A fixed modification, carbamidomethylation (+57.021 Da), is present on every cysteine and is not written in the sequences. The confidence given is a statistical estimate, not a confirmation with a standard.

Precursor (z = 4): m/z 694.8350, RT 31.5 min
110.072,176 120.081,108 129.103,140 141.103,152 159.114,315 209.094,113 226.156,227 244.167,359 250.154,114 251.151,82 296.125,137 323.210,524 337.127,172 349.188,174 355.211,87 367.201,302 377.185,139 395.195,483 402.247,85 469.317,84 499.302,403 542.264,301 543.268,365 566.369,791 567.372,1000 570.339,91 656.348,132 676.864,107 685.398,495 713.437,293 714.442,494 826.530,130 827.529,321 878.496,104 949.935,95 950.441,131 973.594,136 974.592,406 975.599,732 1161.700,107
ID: EEERPSSEDEIALHFEPPNAPLNR, 60%
Annotated peaks: {"110.07": "imm(H)", "120.08": "imm(F)", "250.15": "y4²⁺", "402.25": "y3", "499.30": "y4", "570.34": "y5", "878.50": "y8", "949.94": "b16²⁺", "950.44": "b16²⁺ 13C"}

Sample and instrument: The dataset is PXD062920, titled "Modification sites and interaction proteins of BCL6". The sample material stems from Homo sapiens. Sample conditions: material: BCL6 immunocomplex gel band; extract: BCL6 immunoprecipitation, in-gel trypsin digest; treatment: bait: BCL6. enzyme=trypsin. Which instrument and fragmentation? Orbitrap Fusion Lumos and HCD.